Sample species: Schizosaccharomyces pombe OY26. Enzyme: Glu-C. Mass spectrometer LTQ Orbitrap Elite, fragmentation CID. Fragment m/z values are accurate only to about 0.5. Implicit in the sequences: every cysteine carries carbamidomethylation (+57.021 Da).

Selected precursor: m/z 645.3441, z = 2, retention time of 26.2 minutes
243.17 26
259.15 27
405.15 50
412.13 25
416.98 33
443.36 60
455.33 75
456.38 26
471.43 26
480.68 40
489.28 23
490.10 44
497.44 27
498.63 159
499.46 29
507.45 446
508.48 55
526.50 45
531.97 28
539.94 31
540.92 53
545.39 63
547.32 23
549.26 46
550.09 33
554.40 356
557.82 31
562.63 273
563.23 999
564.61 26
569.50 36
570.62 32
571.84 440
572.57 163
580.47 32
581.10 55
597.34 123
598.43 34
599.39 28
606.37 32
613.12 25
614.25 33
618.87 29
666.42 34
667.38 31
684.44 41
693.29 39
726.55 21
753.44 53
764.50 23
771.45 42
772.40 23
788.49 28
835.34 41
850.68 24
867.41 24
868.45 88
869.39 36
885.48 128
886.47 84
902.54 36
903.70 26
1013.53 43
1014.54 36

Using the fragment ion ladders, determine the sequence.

Precursor neutral mass is 1288.674 Da (m/z 645.3441, charge state 2+).

Stepping through the y ions from the C-terminus, beginning from water plus a proton (19.018):
y? 405.15: +386.13 = an open gap
y? 606.37: +201.22 = possibly N + S (order not shown)
y? 693.29: +86.92 = S
y? 835.34: +142.05 = a mass that would fit A + A
End of the y ladder to MH+: 454.34 = an open gap

From a start of one proton (1.007), the b ions read from the N-terminal end:
b? 455.33: +454.32 = an open gap
b? 597.34: +142.01 = a mass that would fit A + A
b? 684.44: +87.10 = S
b? 771.45: +87.01 = S
b? 885.48: +114.03 = N
b? 1013.53: +128.05 = K/Q
From the last b ion up to MH+ less water: 258.14 = a mass that would fit E + E

The steps fix {454.32}{142.01}SSN(K/Q){258.14}, where a mass stands for residues that they leave open.

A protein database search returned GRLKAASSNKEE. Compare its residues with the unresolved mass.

The gap of 454.32 is GRLK, calculated 454.302.
The gap of 142.01 is AA, calculated 142.074.
The gap of 258.14 is EE, calculated 258.085.
Peptide mass: 1288.674 Da (calculated).

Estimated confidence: secure
Annotation: 507.45 -> b10^2+; 571.84 -> b11^2+; 885.48 -> b9; 597.34 -> b6; 868.45 -> b9-NH3; 886.47 -> b9 isotope; 455.33 -> b4; 753.44 -> b8-H2O; 405.15 -> y3; 1013.53 -> b10; 771.45 -> b8; 684.44 -> b7; 835.34 -> y8; 693.29 -> y6; 869.39 -> b9-NH3 isotope; 598.43 -> b6 isotope; 666.42 -> b7-H2O; 606.37 -> y5; 259.15 -> y2-H2O; 456.38 -> b4 isotope; 867.41 -> b9-H2O; 772.40 -> b8 isotope